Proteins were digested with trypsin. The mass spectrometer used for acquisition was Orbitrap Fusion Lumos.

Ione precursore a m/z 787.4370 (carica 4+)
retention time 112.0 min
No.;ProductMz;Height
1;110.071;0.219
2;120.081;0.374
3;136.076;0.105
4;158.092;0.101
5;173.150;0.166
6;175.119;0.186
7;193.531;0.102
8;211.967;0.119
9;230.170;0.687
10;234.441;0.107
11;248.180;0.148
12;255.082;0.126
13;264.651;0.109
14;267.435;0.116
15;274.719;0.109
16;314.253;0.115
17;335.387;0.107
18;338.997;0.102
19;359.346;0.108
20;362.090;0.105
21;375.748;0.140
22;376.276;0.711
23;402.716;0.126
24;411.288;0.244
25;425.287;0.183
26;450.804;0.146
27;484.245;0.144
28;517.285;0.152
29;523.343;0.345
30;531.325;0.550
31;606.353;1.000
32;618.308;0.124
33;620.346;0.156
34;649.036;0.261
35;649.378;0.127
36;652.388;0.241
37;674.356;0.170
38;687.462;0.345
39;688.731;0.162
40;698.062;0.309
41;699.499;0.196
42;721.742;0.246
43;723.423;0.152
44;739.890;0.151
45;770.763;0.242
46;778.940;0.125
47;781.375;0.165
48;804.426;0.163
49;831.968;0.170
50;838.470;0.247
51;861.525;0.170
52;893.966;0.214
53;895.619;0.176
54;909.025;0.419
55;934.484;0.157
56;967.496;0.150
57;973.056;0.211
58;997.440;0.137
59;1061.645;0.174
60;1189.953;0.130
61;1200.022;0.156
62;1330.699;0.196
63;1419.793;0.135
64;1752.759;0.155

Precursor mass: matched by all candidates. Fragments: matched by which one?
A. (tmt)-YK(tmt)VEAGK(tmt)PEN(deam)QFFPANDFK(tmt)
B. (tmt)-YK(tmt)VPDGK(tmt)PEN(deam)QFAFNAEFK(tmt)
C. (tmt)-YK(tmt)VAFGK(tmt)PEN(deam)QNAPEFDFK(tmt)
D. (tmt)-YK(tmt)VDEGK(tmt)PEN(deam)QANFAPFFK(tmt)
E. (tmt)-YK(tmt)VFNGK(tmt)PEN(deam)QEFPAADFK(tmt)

B; (tmt)-YK(tmt)VPDGK(tmt)PEN(deam)QFAFNAEFK(tmt). Matched b and y ion counts: 4 for A, 16 for B, 4 for C, 4 for D and 4 for E.

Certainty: fairly confident, 95%
Peak identities:
120.081	imm F
136.076	imm Y
230.170	cleaved tag
375.748	b2^2
376.276	y1
425.287	b3^2
523.343	y2
531.325	b5^2
606.353	b10^3
649.036	b11^3
652.388	y3
698.062	b12^3
721.742	b13^3
723.423	y4
770.763	b14^3
909.025	b10^2
973.056	b11^2
1061.645	b5
1330.699	y9